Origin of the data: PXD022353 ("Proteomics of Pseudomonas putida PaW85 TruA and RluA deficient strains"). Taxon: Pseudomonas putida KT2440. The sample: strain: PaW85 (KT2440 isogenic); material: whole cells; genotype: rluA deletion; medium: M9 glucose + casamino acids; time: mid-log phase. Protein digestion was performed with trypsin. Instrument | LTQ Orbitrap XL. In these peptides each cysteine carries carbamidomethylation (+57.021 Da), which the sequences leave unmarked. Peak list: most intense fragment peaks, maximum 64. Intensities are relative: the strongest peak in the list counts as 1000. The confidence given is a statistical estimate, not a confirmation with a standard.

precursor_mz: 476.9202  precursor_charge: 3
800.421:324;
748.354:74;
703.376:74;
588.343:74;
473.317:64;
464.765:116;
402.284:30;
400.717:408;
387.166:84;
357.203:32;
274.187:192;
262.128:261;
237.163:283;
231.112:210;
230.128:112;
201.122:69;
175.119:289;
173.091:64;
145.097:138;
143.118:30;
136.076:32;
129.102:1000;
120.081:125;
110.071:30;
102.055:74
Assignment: [-17.0265]-QFELKPDDAKVR (firm)
Molecular formula: C64H101N17O20; Precursor error: -1.5 ppm; Intensity explained: 54%; Cleavages seen: 8 of 11; Species: Pseudomonas putida; Precursor neutral mass: 1427.739 Da; Order not fixed by the main ion series: Q1-L4
Ions assigned: 400.717 [y7 2+], 800.421 [y7], 175.119 [y1], 237.163 [y4 2+], 231.112 [a2], 274.187 [y2], 120.081 [F immonium], 464.765 [y8 2+], 703.376 [y6], 588.343 [y5], 102.055 [E immonium], 473.317 [y4], 402.284 [y3]